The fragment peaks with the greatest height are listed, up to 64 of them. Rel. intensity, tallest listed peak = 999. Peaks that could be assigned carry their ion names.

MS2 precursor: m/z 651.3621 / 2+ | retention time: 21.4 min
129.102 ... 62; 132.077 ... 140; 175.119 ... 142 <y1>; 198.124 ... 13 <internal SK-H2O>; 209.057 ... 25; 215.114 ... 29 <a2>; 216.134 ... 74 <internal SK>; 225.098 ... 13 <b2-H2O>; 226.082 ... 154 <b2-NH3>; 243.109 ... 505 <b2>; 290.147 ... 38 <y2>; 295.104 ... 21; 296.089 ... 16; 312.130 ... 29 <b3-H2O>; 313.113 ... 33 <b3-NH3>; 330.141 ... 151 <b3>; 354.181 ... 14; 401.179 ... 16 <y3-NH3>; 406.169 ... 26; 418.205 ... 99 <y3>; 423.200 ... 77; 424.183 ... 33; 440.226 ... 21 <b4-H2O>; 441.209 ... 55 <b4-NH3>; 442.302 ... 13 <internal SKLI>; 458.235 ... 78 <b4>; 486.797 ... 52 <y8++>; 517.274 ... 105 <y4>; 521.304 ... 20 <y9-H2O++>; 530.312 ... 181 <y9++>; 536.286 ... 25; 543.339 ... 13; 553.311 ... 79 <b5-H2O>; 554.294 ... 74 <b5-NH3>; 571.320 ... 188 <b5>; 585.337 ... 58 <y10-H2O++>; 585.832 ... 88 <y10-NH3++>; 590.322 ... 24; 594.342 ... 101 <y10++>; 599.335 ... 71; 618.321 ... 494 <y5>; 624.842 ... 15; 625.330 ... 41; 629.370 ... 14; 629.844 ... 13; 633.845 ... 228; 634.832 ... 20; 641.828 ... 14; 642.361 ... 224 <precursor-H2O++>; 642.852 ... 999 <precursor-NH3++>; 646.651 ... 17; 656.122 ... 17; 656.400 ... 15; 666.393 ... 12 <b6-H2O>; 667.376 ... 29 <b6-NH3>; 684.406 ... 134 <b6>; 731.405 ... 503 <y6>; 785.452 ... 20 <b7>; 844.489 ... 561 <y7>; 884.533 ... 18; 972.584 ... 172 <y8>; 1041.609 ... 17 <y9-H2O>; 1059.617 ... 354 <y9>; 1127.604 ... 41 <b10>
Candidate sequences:
* NQSKLITVQDR (prob. 99%)
Mods: none
Elemental formula: C54H96N18O19
Monoisotopic mass: 1300.7099 Da
Precursor error: -0.2 ppm
Explained intensity: 86%
Backbone bonds with an ion: 10 of 10

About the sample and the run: Experimental condition: run type: standard. The data were collected using HCD fragmentation. Source: synthetic peptides.